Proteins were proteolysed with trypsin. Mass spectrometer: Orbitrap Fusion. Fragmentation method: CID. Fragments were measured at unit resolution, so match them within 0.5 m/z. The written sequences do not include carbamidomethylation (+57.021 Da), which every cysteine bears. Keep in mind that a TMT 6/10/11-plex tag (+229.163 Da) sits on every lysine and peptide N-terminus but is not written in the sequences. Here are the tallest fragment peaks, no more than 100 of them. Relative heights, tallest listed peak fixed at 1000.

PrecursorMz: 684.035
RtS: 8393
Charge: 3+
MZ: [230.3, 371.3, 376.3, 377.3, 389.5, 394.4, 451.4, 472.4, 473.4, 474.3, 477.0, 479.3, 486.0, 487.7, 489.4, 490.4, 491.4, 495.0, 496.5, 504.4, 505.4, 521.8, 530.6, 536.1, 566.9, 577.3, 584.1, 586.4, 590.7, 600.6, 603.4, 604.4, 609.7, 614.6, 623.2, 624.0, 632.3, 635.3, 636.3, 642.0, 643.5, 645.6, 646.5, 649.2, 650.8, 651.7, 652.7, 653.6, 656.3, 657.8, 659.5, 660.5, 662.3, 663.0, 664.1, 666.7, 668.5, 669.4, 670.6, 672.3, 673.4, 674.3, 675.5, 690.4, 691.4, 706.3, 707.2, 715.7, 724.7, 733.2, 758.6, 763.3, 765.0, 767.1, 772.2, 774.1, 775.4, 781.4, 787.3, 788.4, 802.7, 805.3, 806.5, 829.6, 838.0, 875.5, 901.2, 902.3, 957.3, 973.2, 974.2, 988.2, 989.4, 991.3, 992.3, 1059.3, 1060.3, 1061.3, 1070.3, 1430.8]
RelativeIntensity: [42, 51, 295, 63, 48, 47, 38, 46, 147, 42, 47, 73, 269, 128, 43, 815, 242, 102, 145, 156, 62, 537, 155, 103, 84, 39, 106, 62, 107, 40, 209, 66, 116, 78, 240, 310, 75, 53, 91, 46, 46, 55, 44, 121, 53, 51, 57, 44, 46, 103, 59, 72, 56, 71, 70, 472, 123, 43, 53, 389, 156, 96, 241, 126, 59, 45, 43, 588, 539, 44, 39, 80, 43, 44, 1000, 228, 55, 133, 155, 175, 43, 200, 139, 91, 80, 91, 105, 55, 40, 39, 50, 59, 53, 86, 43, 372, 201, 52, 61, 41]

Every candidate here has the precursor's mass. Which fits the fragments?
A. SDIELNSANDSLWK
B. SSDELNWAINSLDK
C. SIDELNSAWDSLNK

The peptide is SIDELNSAWDSLNK (C). A count of matched b and y ions gives 10 for A, 10 for B and 13 for C.

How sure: 0.99
Fragment ions: {"772.2": "b12-H2O 2+", "490.4": "y2", "715.7": "b11-H2O 2+", "724.7": "b11 2+", "1059.3": "b8", "376.3": "y1", "491.4": "y2 isotope", "623.2": "b9 2+ or y9-H2O 2+", "603.4": "y3", "1060.3": "b8 isotope", "805.3": "y5", "788.4": "y5-NH3", "530.6": "b8 2+", "787.3": "b5", "496.5": "y6 2+", "690.4": "y4", "901.2": "b6", "495.0": "b7 2+", "991.3": "y6", "838.0": "b13 2+", "632.3": "y9 2+", "604.4": "y3 isotope", "377.3": "y1 isotope", "586.4": "y3-NH3", "691.4": "y4 isotope", "902.3": "b6 isotope", "656.3": "b4-H2O", "992.3": "y6 isotope"}